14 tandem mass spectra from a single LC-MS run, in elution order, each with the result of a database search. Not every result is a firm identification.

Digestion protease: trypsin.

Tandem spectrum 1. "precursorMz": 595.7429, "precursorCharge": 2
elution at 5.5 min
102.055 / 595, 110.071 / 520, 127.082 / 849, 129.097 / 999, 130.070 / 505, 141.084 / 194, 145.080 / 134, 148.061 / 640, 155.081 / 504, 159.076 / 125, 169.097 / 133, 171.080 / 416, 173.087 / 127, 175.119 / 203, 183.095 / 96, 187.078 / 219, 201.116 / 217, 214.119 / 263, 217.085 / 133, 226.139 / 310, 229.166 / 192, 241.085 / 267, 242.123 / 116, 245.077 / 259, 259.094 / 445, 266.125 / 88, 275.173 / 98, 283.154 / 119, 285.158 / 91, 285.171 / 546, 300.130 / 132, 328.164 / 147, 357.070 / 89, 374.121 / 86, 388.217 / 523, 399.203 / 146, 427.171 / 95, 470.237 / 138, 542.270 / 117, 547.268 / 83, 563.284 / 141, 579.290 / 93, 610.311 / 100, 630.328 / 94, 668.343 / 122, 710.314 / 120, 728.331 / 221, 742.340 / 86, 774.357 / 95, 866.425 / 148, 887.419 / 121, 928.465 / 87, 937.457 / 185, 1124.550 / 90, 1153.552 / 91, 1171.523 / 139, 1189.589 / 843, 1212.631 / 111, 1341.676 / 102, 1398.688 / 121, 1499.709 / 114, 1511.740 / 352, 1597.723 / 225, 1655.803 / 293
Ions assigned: [(102.055, "imm(E)"), (148.061, "y1"), (214.119, "b3"), (259.094, "y2-H2O"), (285.158, "b4"), (374.121, "y3-H2O"), (399.203, "b6"), (470.237, "b7"), (710.314, "b9-H2O"), (728.331, "b9")]
Ranking:
1) AAAAGGAEEADEE (very likely)
Precursor error: -1.9 ppm; Bonds covered: 6 of 12; Residues the ladder does not order: A10-E12

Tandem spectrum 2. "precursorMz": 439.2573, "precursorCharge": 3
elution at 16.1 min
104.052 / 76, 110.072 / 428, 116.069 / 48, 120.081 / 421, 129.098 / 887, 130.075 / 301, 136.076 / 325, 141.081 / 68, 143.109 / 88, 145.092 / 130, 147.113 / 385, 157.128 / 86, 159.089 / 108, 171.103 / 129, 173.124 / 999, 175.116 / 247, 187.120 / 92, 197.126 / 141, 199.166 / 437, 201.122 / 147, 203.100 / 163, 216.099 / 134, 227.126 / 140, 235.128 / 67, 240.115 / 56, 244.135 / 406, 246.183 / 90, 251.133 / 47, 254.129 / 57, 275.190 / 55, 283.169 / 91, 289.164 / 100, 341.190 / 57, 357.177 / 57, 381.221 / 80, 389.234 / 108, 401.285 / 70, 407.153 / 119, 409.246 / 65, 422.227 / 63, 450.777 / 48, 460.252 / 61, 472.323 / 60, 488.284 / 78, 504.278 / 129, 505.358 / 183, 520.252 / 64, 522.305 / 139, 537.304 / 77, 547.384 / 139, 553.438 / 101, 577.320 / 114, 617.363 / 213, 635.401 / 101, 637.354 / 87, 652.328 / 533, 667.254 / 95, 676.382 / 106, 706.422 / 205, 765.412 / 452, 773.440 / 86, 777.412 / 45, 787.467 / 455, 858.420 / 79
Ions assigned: [(147.113, "y1"), (201.122, "b2"), (450.777, "y8++"), (504.278, "y4"), (617.363, "y5"), (787.467, "y7")]
Ranking:
1) TVGGTLGIIDNKK (very likely)
Precursor error: -0.5 ppm; Bonds covered: 6 of 12; Residues the ladder does not order: T1-V2, G3-T5, G7-I8, D10-K12

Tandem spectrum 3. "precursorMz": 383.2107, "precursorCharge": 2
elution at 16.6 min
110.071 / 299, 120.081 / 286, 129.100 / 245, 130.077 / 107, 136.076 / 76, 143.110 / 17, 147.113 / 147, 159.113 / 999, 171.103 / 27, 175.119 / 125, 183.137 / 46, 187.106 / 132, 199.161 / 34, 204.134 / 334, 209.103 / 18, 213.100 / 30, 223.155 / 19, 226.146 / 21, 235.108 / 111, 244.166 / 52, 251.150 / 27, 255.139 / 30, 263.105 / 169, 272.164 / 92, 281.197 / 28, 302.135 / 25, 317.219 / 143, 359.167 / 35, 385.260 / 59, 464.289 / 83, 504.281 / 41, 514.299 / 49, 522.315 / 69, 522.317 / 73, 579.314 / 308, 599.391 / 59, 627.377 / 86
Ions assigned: [(120.081, "imm(F)"), (147.113, "y1"), (159.113, "a2"), (187.106, "b2"), (204.134, "y2"), (235.108, "int. DF-CO"), (263.105, "int. DF"), (302.135, "b3"), (317.219, "y3"), (464.289, "y4"), (579.314, "y5")]
Ranking:
1) SVDFIGK (likely)

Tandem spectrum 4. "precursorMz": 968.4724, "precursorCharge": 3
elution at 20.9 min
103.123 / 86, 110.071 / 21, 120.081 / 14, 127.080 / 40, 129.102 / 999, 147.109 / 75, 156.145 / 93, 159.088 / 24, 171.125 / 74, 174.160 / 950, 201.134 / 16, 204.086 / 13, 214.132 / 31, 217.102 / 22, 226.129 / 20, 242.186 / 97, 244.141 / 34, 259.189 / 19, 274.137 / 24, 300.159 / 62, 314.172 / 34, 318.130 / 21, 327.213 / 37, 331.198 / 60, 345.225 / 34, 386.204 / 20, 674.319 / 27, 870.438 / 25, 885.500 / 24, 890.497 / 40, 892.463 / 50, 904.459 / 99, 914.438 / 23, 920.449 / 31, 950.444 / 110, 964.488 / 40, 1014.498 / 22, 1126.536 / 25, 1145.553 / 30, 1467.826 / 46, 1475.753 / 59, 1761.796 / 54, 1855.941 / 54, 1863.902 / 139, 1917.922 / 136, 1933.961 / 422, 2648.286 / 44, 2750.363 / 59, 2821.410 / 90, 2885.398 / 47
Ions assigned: none made
Ranking: unassigned

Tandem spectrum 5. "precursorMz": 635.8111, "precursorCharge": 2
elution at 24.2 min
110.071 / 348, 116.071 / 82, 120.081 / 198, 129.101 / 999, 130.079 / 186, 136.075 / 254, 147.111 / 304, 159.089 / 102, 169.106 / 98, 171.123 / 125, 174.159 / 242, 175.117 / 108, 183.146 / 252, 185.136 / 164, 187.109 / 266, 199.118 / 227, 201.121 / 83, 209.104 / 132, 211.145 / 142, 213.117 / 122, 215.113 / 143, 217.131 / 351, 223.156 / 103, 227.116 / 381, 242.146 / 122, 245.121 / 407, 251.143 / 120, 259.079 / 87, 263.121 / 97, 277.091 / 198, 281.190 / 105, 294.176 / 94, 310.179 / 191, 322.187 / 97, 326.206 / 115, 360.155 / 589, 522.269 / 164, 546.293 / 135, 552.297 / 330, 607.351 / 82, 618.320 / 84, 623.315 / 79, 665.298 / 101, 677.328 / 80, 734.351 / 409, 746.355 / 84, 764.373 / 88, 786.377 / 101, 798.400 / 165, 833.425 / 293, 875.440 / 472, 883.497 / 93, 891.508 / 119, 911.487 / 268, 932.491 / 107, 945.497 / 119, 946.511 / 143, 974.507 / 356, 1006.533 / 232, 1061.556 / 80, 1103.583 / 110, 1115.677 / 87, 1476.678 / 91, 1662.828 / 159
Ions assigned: none made
Ranking: no peptide assigned

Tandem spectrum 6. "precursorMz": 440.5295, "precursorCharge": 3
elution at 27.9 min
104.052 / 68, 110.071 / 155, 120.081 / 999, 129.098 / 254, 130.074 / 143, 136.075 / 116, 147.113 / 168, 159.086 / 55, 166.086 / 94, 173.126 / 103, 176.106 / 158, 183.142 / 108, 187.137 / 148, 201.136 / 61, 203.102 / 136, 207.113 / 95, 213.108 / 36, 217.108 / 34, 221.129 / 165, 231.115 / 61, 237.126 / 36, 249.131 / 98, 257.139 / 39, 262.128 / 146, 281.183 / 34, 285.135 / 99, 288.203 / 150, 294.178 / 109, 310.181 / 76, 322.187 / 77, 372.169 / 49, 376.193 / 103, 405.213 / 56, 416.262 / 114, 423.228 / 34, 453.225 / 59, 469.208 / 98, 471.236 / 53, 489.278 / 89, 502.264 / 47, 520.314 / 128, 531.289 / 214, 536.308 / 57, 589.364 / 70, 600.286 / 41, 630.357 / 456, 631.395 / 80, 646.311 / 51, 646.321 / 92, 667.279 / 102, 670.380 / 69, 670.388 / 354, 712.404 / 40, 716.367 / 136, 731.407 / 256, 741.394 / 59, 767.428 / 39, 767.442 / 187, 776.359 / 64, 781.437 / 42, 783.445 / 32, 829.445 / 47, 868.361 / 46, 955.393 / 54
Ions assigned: none made
Ranking: no confident match

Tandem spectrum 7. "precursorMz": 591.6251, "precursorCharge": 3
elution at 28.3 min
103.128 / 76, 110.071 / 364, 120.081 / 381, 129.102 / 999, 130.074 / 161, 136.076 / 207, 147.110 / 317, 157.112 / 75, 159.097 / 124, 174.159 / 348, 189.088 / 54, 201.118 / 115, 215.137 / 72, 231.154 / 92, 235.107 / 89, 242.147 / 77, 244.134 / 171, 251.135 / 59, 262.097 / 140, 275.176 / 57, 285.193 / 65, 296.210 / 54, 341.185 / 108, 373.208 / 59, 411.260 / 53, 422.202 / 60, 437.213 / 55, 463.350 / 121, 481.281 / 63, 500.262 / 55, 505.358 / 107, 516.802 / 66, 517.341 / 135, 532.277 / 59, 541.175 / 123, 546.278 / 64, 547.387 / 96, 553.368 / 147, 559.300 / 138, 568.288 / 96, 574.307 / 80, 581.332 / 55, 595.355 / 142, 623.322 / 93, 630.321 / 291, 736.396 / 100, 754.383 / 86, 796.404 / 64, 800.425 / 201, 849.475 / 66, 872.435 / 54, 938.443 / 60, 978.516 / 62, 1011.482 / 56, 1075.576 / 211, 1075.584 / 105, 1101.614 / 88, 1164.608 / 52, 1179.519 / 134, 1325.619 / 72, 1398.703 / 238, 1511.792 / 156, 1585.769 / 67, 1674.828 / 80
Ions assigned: [(110.071, "imm(H)"), (120.081, "imm(F)"), (129.102, "y1-H2O"), (244.134, "y2-NH3"), (437.213, "int. LGEH"), (623.322, "y5"), (736.396, "y6"), (849.475, "y7"), (978.516, "y8"), (1075.576, "y9"), (1398.703, "y12"), (1511.792, "y13")]
Ranking:
1) NM(+15.99)LGEHPELLNTFNK (very likely)
Precursor error: -1.6 ppm; Bonds covered: 7 of 14; Residues the ladder does not order: N1-M2, G4-H6, N11-K15

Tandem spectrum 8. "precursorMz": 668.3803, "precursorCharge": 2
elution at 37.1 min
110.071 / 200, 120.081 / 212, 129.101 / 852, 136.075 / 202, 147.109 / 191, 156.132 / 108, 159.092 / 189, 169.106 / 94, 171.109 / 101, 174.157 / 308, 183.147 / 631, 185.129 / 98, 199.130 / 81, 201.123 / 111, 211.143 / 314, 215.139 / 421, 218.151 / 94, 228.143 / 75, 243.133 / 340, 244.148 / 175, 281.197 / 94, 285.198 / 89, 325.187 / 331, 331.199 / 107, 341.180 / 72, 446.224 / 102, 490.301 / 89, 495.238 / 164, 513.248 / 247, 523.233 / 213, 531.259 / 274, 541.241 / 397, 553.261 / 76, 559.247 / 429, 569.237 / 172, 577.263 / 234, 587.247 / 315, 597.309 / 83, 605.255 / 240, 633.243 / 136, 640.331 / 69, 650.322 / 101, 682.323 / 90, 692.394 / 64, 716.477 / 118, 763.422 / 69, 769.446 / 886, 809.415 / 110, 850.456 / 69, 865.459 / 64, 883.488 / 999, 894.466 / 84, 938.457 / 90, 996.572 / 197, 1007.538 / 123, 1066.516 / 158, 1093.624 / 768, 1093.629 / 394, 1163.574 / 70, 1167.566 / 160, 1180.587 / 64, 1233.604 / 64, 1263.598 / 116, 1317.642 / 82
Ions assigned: [(129.101, "y1-H2O"), (215.139, "a2"), (243.133, "b2"), (325.187, "int. PIN"), (331.199, "y3"), (446.224, "y4"), (769.446, "y7"), (883.488, "y8"), (996.572, "y9"), (1093.624, "y10")]
Ranking:
1) IEPINPIIDSPK (very likely)
Precursor error: +1.1 ppm; Bonds covered: 6 of 11; Residues the ladder does not order: I1-E2, P6-I8, S10-K12

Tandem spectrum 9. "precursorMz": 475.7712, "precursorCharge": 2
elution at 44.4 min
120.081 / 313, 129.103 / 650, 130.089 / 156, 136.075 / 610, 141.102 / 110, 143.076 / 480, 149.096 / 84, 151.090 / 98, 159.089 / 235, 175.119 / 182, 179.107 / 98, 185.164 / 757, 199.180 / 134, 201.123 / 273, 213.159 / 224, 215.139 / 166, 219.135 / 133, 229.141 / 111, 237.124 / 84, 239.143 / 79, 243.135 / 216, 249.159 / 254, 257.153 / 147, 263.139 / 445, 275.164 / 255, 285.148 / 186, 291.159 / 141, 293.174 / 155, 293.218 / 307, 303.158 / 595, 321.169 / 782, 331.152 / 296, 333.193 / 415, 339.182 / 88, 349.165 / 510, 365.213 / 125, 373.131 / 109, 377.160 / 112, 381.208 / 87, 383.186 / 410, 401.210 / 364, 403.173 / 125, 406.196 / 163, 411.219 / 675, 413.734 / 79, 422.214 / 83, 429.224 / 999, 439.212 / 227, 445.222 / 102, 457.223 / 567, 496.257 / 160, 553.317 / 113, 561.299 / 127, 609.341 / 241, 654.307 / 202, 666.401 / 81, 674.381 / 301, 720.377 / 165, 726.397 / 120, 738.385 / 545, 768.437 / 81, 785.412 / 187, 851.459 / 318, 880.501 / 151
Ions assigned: [(129.103, "y1-H2O"), (130.089, "y1-NH3"), (136.075, "imm(Y)"), (185.164, "a2"), (213.159, "b2"), (333.193, "y2"), (406.196, "int. ELY"), (496.257, "y3"), (609.341, "y4"), (720.377, "y5-H2O"), (738.385, "y5"), (851.459, "y6")]
Ranking:
1) VLELYWK (very likely)
Precursor error: +0.6 ppm; Bonds covered: 5 of 6; Residues the ladder does not order: W6-K7

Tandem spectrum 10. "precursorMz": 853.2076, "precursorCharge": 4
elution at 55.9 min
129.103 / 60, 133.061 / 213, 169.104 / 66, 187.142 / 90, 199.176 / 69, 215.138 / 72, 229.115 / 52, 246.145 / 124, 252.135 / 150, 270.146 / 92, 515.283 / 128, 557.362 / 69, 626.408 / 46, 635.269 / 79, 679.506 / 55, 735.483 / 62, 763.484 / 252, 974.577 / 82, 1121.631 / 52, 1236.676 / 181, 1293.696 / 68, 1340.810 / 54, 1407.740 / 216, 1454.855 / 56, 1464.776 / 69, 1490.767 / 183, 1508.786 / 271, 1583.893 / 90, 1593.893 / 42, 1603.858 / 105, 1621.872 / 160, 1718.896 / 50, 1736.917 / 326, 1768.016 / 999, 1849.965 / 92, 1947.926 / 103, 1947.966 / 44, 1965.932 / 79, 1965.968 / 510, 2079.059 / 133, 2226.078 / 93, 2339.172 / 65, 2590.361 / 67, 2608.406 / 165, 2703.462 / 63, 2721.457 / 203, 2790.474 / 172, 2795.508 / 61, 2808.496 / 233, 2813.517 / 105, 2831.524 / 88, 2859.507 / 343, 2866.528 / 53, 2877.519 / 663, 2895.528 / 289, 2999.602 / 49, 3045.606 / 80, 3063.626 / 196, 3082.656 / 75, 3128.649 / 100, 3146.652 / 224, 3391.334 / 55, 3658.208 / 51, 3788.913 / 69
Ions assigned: none made
Ranking: no confident match

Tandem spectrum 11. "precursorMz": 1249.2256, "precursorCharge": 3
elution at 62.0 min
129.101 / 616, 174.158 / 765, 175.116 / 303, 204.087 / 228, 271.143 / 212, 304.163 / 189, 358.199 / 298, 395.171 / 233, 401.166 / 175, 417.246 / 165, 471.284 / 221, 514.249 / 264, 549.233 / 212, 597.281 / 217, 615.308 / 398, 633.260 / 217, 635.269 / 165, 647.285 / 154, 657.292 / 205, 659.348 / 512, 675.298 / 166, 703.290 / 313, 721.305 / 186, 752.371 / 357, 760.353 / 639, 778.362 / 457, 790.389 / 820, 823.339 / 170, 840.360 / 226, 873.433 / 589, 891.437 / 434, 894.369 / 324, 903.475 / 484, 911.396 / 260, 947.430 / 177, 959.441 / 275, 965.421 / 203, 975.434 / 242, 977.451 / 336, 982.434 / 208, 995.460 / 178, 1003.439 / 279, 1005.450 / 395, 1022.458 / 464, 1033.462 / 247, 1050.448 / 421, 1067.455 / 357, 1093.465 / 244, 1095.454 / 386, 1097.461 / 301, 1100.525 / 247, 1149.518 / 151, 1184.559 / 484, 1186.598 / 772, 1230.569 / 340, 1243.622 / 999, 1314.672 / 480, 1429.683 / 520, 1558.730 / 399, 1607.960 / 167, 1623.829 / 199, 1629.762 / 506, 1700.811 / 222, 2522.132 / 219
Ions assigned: none made
Ranking: no confident match

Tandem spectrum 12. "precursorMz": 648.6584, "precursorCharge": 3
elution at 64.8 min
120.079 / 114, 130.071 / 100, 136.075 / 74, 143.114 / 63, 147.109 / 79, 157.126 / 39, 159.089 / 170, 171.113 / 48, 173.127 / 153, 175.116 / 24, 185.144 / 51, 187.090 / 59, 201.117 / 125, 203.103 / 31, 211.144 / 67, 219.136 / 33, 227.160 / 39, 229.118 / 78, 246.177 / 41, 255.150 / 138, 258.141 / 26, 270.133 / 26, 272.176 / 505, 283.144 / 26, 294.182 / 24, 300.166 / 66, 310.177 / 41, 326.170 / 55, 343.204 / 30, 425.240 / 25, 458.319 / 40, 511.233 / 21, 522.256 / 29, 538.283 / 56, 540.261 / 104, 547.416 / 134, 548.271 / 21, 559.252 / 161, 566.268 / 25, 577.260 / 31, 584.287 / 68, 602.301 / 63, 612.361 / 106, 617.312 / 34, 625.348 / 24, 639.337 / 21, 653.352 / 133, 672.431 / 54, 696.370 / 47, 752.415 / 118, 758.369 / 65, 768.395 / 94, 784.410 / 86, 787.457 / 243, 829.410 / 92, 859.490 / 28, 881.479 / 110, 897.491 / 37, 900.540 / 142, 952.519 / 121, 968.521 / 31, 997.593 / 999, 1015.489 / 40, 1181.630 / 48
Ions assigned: none made
Ranking: no reliable match

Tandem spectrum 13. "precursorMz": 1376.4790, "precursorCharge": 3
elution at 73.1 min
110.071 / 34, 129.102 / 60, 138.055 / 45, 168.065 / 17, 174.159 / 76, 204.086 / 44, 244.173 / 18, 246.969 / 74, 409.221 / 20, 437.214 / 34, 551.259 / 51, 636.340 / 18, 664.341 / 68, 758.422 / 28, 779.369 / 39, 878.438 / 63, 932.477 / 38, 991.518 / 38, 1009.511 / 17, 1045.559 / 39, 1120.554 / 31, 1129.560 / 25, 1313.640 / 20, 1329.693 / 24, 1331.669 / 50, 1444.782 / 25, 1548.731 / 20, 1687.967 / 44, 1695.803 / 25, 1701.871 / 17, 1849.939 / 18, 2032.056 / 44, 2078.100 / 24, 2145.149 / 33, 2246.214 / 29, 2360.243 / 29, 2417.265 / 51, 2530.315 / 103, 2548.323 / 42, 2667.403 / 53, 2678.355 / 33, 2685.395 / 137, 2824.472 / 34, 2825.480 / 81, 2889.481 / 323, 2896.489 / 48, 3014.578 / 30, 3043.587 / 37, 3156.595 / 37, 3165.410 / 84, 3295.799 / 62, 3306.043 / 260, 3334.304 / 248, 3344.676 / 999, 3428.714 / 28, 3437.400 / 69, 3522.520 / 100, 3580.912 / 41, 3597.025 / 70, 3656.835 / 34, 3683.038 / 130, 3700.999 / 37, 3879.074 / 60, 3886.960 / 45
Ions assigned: none made
Ranking: unidentified

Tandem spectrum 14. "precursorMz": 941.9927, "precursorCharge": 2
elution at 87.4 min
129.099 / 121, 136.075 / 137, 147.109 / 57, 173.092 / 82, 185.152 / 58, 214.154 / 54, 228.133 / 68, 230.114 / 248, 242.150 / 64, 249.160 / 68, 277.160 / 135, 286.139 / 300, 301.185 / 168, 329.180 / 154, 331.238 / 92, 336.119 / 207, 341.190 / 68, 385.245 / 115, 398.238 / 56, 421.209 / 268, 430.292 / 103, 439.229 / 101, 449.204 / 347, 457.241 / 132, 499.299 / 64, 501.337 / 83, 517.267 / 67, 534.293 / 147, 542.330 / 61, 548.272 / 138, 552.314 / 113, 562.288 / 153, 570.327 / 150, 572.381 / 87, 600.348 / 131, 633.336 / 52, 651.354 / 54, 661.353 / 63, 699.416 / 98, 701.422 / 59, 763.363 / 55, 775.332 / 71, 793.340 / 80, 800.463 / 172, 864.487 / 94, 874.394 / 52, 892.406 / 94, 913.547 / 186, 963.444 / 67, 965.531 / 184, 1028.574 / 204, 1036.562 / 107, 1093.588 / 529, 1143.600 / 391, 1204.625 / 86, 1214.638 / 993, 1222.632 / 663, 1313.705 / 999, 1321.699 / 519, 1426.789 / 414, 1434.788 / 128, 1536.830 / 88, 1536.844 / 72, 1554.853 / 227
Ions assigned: none made
Ranking: none found
A peptide near this m/z would explain some peaks: TAGVQIVADDLTVTNPLR (2+, m/z 942.01): b2 173.092, b3 230.114, b4 329.180, b5 457.241, y4 499.299, b6 570.327, y5 600.348, y6 699.416, y7 800.463, y8 913.547, y9 1028.574, y10 1143.600, y11 1214.638, y12 1313.705, y13 1426.789, y14 1554.853